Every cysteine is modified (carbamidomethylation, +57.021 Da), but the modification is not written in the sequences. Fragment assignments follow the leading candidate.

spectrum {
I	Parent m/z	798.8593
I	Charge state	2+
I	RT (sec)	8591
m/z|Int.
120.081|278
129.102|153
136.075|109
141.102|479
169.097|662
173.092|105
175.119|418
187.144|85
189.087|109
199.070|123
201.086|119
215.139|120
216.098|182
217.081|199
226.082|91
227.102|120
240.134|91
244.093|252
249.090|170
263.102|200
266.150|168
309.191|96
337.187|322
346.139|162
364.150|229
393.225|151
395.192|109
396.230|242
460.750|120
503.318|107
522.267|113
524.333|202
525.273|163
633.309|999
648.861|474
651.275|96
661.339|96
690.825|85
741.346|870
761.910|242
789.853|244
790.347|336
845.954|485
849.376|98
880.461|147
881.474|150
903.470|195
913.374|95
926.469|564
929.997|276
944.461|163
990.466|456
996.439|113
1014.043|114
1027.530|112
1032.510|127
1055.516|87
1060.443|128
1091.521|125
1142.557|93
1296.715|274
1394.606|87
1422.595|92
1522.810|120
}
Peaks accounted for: 175.119 (y1), 393.225 (y3), 522.267 (y4), 396.230 (y6 2+), 460.750 (y7 2+), 525.273 (y8 2+), 633.309 (y10 2+), 690.825 (y11 2+), 741.346 (y12 2+), 217.081 (b2), 1422.595 (b12), 661.339 (y5-NH3), 903.470 (y7-NH3), 1032.510 (y8-NH3), 199.070 (b2-H2O), 189.087 (a2), 1394.606 (a12), 789.853 (precursor-H2O 2+), 790.347 (precursor-NH3 2+), 120.081 (immonium F)
Possible peptides:
* DTDSEEEIREAFR, 90%
Mods: none
Formula: C65H101N19O28
Monoisotopic mass: 1595.7063 Da
Share of listed intensity explained: 37%
Bond coverage: 9 of 12
Precursor neutral mass: 1595.704 Da
Stretches of unproven order: S4-E5, I8-R9, A11-F12

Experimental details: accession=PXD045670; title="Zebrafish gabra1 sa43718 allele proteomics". The specimen is from Danio rerio. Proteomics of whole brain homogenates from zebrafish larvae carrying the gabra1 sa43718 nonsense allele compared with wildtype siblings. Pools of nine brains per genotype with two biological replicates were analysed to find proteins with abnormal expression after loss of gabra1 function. Recorded for this sample: material: whole brain homogenate. The proteins had been digested by trypsin. MS instrument: Q Exactive.